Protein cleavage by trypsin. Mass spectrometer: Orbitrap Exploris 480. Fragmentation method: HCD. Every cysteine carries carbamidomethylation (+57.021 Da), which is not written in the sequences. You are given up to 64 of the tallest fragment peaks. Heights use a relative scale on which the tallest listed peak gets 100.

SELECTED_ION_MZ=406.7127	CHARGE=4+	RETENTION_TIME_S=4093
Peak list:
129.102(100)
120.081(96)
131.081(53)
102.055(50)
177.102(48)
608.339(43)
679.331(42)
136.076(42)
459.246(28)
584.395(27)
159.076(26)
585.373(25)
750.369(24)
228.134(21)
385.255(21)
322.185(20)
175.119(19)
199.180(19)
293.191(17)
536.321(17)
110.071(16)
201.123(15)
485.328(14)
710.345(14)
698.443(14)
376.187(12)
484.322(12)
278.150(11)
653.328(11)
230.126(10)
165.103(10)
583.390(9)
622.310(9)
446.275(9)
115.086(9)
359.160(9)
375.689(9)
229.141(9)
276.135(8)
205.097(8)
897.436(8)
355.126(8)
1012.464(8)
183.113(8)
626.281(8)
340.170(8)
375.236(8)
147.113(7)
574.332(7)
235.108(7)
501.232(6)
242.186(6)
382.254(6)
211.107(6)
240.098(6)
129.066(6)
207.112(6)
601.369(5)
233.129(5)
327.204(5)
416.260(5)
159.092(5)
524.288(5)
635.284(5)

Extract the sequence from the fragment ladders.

Charge 4+ and m/z 406.7127 put the neutral mass of the precursor at 1622.822 Da.

The y-ion series, read from the C-terminus, with a start of 19.018 (water plus a proton):
y1 175.119: +156.101 = R
y2 322.185: +147.066 = F
y3 459.246: +137.061 = H
y4 622.310: +163.064 = Y
y5 679.331: +57.021 = G
y6 750.369: +71.038 = A
y7 897.436: +147.067 = F
y8 1012.464: +115.028 = D
Remainder from the last y ion to MH+: 611.36 = an unread stretch

The steps fix <611.36>DFAGYHFR, where a mass stands for residues that they leave open.

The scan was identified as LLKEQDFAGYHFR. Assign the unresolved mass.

The gap of 611.36 is LLKEQ, calculated 611.364.
Calculated mass 1622.821 Da; observed 1622.822 Da.

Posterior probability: 99%
Marked peaks: imm. F at 120.081; imm. E at 102.055; y5 at 679.331; imm. Y at 136.076; y3 at 459.246; y6 at 750.369; y2 at 322.185; y1 at 175.119; a2 at 199.180; imm. H at 110.071; y3^2 at 230.126; y4 at 622.310; y6^2 at 375.689; internal FAG at 276.135; y7 at 897.436; y8 at 1012.464; y10-H2O^2 at 626.281; y5^2 at 340.170; internal KEQD at 501.232; y10^2 at 635.284
Probably mixed in: LNVVPLR/2 at m/z 405.76, with b2 at 228.134; b3 at 327.204; y3 at 385.255; y4 at 484.322; y5 at 583.390